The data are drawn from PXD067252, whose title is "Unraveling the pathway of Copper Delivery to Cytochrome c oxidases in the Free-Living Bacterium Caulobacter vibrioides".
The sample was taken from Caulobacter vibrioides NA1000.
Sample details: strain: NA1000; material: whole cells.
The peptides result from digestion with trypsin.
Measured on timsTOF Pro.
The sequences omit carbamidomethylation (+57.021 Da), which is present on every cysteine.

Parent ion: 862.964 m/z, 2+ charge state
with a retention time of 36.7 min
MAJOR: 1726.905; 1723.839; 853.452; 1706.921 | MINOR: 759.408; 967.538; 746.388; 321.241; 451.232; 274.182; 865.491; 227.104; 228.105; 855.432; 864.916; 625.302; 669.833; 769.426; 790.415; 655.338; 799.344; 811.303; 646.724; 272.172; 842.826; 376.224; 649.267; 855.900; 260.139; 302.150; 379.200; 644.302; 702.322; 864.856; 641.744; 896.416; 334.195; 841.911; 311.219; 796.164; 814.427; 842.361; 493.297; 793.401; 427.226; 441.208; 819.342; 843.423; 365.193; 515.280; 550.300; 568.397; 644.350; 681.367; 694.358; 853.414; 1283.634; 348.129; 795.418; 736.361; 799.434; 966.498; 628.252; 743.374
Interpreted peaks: {"759.408": "y(6)", "853.452": "b(8)", "427.226": "b(8)^2", "644.350": "y(5)-18", "790.415": "y(14)-17^2", "736.361": "b(7)-18"}
First choice: KPEGQDVVLPEVTWK
Probability correct: 0.60
Neutral mass: 1723.913 Da